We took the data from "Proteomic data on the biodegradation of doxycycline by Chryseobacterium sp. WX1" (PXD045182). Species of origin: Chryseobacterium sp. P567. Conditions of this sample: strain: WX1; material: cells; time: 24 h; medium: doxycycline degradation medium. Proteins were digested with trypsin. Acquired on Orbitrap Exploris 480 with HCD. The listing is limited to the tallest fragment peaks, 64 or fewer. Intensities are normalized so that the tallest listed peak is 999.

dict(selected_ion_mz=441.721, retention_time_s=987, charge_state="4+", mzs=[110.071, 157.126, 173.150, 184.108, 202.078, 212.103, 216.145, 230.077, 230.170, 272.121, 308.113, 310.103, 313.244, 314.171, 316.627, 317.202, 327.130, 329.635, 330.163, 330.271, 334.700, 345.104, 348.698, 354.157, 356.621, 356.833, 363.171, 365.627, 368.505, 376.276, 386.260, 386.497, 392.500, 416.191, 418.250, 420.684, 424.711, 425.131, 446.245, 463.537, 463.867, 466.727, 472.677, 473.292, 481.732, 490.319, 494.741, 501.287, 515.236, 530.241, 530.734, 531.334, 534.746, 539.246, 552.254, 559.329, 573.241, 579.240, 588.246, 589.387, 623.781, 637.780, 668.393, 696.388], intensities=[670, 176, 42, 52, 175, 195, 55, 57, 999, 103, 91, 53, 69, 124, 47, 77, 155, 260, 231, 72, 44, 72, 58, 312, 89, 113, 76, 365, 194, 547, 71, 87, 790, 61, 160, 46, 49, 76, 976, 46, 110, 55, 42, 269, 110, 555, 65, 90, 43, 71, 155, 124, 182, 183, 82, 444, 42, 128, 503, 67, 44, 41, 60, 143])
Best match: [TMT6plex]-SEIHPNDDVNK[TMT6plex] plus a calcium ion in place of two protons (+37.947 Da), site not determined [90%]
Source protein: Fumarate hydratase class II (fumC, A0A411DP64)
Residues: 126-136
Measured neutral mass: 1762.855 Da
Peak assignments: 376.276 = y1 +K[TMT6plex] | 490.319 = y2 +N | 589.387 = y3 +V | 534.746 = y7²⁺ | 317.202 = b1 +[TMT6plex]-S | 446.245 = b2 +E | 559.329 = b3 +I | 696.388 = b4 +H | 348.698 = b4²⁺ | 530.734 = b7²⁺ +PND[Cation:Ca] | 588.246 = b8²⁺ +D | 637.780 = b9²⁺ +V | 473.292 = y2-NH3 | 420.684 = y5-NH3²⁺ | 579.240 = b8-H2O²⁺ | 418.250 = a2 | 531.334 = a3 | 668.393 = a4 | 184.108 = int(PN-CO) | 212.103 = int(PN) | 110.071 = H immonium | 230.170 = intact tag